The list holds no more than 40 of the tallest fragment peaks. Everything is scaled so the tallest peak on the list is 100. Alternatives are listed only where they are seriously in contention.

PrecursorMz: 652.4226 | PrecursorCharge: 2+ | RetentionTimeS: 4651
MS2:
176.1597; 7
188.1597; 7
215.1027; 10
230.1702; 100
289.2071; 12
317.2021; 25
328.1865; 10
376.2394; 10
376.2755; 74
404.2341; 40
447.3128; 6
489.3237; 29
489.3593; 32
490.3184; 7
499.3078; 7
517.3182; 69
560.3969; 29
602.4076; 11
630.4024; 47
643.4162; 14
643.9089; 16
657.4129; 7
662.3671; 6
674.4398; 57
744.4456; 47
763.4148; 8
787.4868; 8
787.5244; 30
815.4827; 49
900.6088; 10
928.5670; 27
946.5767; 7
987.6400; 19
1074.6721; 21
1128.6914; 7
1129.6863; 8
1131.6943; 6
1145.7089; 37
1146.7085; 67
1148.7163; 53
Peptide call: (tmt)-SSILNAIK(tmt) (0.75) or (tmt)-SSLINALK(tmt) (0.20)
The I/L forms fit the peaks equally well.
Neutral mass: 1302.831 Da
Assigned peaks for the first candidate:
whole tag 230.1702
a1 289.2071
b1 317.2021
a2 376.2394
y1 376.2755
b2 404.2341
a3 489.3237
y2 489.3593
b3-H2O 499.3078
b3 517.3182
y3 560.3969
a4 602.4076
b4 630.4024
precursor-H2O++ 643.4162
precursor-NH3++ 643.9089
y4-NH3 657.4129
y4 674.4398
b5 744.4456
a6 787.4868
y5 787.5244
b6 815.4827
y6 900.6088
b7 928.5670
y7 987.6400

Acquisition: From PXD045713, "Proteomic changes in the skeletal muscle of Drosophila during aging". Taxon: Drosophila melanogaster. Conditions of this sample: run type: fraction series; strain: w1118; material: thorax (skeletal muscle), male; mixed conditions: age 1 week and 8 weeks; fraction: 12. Proteolysis was carried out with trypsin. MS/MS on Orbitrap Fusion, fragmentation by HCD.